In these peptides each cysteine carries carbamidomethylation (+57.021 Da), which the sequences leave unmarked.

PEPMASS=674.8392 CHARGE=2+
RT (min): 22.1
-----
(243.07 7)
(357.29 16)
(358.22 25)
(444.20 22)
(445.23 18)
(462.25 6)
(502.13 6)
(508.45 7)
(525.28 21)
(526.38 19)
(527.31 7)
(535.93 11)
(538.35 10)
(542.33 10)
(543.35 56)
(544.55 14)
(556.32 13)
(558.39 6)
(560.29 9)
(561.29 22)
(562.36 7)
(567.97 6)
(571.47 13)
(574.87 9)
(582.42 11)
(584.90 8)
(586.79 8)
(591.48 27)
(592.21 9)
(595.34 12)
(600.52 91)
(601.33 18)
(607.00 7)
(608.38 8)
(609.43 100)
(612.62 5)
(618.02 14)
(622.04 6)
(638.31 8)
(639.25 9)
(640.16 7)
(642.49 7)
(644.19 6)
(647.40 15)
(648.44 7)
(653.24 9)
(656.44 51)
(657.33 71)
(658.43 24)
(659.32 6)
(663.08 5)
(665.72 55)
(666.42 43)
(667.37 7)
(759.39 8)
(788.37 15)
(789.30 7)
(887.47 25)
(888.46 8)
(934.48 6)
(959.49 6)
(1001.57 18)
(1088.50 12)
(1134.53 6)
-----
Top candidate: LTAERTSQNSEL [99%]
PTMs: none
Theoretical neutral mass: 1347.6630 Da
Bonds covered: 7 of 11
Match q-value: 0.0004
Protein match: Keratin, type II cytoskeletal 2 epidermal (KRT2, P35908)
Annotated peaks:
-----
(243.07 7) (y2-H2O)
(357.29 16) (unknown)
(358.22 25) (unknown)
(444.20 22) (y4-H2O or b8 2+)
(445.23 18) (unknown)
(462.25 6) (y4)
(502.13 6) (unknown)
(508.45 7) (unknown)
(525.28 21) (unknown)
(526.38 19) (unknown)
(527.31 7) (unknown)
(535.93 11) (unknown)
(538.35 10) (unknown)
(542.33 10) (unknown)
(543.35 56) (a5)
(544.55 14) (unknown)
(556.32 13) (unknown)
(558.39 6) (unknown)
(560.29 9) (unknown)
(561.29 22) (unknown)
(562.36 7) (unknown)
(567.97 6) (y10 2+)
(571.47 13) (b5)
(574.87 9) (unknown)
(582.42 11) (unknown)
(584.90 8) (unknown)
(586.79 8) (unknown)
(591.48 27) (unknown)
(592.21 9) (unknown)
(595.34 12) (unknown)
(600.52 91) (unknown)
(601.33 18) (unknown)
(607.00 7) (unknown)
(608.38 8) (unknown)
(609.43 100) (b11 2+ or y11-H2O 2+)
(612.62 5) (unknown)
(618.02 14) (unknown)
(622.04 6) (unknown)
(638.31 8) (unknown)
(639.25 9) (unknown)
(640.16 7) (unknown)
(642.49 7) (unknown)
(644.19 6) (unknown)
(647.40 15) (unknown)
(648.44 7) (unknown)
(653.24 9) (unknown)
(656.44 51) (unknown)
(657.33 71) (unknown)
(658.43 24) (unknown)
(659.32 6) (unknown)
(663.08 5) (unknown)
(665.72 55) (p-H2O 2+)
(666.42 43) (unknown)
(667.37 7) (unknown)
(759.39 8) (b7)
(788.37 15) (unknown)
(789.30 7) (unknown)
(887.47 25) (b8)
(888.46 8) (b8 13C)
(934.48 6) (y8)
(959.49 6) (unknown)
(1001.57 18) (b9)
(1088.50 12) (b10)
(1134.53 6) (y10)
-----

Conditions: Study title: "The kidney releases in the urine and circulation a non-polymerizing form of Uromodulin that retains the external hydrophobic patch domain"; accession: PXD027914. Sampled organism(s): Homo sapiens. Conditions of this sample: method: Orbitrap Fusion Lumos, chymotrypsin digest, CID. Enzymatic digestion was performed using chymotrypsin. How were the ions fragmented? By CID. Low-resolution MS/MS; allow 0.5 m/z on fragment masses.